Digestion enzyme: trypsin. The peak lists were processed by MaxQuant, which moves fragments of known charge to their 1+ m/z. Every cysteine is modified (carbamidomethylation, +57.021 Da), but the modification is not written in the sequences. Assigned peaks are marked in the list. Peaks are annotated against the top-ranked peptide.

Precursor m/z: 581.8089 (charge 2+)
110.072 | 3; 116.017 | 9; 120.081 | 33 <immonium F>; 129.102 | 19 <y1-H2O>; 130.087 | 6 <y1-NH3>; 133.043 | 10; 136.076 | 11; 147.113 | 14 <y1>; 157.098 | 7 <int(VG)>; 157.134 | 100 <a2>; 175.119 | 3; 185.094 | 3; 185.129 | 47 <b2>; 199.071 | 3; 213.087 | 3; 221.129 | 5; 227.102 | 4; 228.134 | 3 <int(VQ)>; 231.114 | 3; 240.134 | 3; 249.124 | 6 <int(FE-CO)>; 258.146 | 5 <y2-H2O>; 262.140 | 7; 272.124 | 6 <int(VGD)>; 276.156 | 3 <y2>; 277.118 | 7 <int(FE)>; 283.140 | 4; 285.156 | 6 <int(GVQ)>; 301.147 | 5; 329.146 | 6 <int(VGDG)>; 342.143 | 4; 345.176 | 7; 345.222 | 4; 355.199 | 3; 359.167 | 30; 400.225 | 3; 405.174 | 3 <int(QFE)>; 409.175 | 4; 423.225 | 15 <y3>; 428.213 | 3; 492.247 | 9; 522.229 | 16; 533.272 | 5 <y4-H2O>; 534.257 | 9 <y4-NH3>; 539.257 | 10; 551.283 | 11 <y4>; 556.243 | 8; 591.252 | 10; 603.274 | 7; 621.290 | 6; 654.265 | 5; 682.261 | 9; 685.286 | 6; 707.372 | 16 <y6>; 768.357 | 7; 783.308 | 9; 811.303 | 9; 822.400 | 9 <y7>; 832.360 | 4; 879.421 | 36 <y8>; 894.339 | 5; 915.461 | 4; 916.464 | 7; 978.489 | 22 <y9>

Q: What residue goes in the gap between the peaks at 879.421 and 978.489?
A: The match is valine (V): gap 99.068, residue mass 99.068.

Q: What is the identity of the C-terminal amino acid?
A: Lysine, i.e. K.

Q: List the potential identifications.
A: {"AIVGDGVQFEK": "secure"}